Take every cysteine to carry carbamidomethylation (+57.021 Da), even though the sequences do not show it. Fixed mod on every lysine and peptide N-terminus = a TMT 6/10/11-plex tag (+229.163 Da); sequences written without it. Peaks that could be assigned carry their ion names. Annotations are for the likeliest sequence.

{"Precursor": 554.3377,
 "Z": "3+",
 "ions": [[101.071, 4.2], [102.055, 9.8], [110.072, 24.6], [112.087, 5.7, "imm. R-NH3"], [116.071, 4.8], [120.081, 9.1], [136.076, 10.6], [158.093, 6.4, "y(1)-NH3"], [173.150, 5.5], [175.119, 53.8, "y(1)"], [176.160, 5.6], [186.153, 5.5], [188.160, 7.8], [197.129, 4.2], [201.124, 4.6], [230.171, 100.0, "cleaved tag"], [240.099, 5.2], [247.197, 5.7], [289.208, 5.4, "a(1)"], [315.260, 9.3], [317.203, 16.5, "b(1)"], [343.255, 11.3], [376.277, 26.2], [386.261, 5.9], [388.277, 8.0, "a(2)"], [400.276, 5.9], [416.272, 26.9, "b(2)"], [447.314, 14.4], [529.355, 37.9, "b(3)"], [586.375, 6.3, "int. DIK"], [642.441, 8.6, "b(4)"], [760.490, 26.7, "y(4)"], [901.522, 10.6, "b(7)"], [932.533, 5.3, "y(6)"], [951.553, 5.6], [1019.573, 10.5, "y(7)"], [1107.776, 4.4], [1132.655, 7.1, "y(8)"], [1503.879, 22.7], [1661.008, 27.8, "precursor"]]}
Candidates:
* SVLISGDIKDR [99%]
Molecular formula: C67[13C]8H131N17[15N]2O22
Error: -0.7 ppm
Explained intensity: 63%
Bond coverage: 7 of 10
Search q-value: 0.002
From protein: Protein FAM98B (FAM98B, Q52LJ0)
Location: 96-106
Species: Homo sapiens
Measured neutral mass: 1659.991 Da
Peptide ends: one end was not made by the enzyme
Order not shown by the fragments: G6-D7, I8-D10

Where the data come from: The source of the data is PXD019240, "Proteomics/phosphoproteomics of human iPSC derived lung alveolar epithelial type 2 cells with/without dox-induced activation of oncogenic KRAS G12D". Source organism: Homo sapiens. Experimental condition: strain: iPSC line with NKX2-1 GFP and SFTPC tdTomato reporters; material: iPSC-derived alveolar epithelial type 2 cells; genotype: doxycycline-inducible KRAS G12D in AAVS1; extract: whole proteome; tmt mix: doxycycline vs vehicle. Cleavage enzyme: trypsin. The instrument in this experiment was Q Exactive HF-X. Peaks come from MaxQuant's processed lists, in which most multiply charged fragments are given as 1+.